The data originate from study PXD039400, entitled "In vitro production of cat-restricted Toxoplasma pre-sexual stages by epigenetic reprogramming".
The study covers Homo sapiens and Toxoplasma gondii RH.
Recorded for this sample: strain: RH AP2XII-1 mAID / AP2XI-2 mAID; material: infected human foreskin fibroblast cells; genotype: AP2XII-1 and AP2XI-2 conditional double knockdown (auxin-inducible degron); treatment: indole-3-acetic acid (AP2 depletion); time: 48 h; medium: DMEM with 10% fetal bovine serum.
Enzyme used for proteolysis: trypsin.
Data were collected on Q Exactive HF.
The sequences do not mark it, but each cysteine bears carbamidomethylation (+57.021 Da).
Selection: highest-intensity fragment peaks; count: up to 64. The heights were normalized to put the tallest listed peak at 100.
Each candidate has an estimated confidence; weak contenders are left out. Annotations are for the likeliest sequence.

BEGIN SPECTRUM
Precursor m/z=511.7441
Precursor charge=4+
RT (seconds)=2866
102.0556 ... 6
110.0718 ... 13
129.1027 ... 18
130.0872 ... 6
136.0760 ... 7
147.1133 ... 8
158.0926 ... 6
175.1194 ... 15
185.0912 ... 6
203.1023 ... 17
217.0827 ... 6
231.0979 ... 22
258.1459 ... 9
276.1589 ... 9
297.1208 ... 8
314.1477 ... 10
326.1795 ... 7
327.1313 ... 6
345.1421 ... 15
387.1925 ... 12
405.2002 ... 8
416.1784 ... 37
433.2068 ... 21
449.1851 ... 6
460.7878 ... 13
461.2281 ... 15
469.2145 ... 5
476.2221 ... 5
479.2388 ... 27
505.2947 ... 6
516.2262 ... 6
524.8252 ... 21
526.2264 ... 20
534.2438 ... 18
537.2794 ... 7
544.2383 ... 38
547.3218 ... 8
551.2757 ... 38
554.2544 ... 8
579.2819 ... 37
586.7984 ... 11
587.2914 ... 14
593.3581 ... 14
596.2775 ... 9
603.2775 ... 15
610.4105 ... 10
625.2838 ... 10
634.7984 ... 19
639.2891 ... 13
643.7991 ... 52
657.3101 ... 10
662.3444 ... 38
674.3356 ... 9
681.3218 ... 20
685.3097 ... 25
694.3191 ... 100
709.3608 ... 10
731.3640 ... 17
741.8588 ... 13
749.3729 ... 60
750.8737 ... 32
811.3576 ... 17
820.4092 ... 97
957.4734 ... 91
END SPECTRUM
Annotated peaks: y1 (147.1133), y2 (276.1589), y3 (405.2002), y3++ (203.1023), y4 (534.2438), y5 (662.3444), y6 (749.3729), y7 (820.4092), y8 (957.4734), y8++ (479.2388), y10++ (579.2819), y11++ (643.7991), y12++ (694.3191), y13++ (750.8737), b2 (231.0979), b3 (345.1421), b4 (416.1784), b5 (544.2383), b6 (657.3101), y1-H2O (129.1027), y1-NH3 (130.0872), y2-H2O (258.1459), y3-H2O (387.1925), y4-H2O (516.2262), y6-H2O (731.3640), y11-H2O++ (634.7984), y12-H2O++ (685.3097), y13-H2O++ (741.8588), b3-H2O (327.1313), b5-H2O (526.2264), b12-H2O++ (639.2891), int(NAQ) (314.1477), imm E (102.0556), imm H (110.0718)
Best match: TENAQITEAEHASKEEEK (very strong)
Theoretical neutral mass: 2042.9393 Da | Error: +3.9 ppm | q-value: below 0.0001 | Protein match: Family A protein (TGRH88_065510, A0A7J6JX15) | Observed mass: 2042.947 Da